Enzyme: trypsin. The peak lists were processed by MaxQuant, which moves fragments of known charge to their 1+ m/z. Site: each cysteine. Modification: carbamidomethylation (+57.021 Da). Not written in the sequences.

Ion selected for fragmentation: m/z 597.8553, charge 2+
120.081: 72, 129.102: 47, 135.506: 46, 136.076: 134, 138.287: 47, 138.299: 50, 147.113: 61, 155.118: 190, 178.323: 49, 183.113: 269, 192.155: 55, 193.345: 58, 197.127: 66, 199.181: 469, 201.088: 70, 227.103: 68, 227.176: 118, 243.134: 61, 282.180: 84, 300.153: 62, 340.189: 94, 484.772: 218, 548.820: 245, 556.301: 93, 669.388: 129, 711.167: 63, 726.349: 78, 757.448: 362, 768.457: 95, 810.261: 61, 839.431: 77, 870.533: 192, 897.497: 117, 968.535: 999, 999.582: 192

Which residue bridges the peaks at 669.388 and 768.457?
For a gap of 99.069, the match is valine (V), with residue mass 99.068.

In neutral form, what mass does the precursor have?
Result 1193.696 Da; calc: (m/z − 1.00728) × 2.

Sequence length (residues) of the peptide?
It has 10 residues.

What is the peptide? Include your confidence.
LIAEVLHIMR
Confidence: 0.99

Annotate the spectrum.
y4 556.301
y5 +L 669.388
y6 +V 768.457
y7 +E 897.497
y8 +A 968.535
y8^2+ 484.772
b2 +LI 227.176
a2 199.181
internal AE 201.088

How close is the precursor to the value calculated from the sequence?
Using the theoretical m/z of 597.8550, one obtains an error of +0.5 ppm.

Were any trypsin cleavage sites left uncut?
Zero missed sites.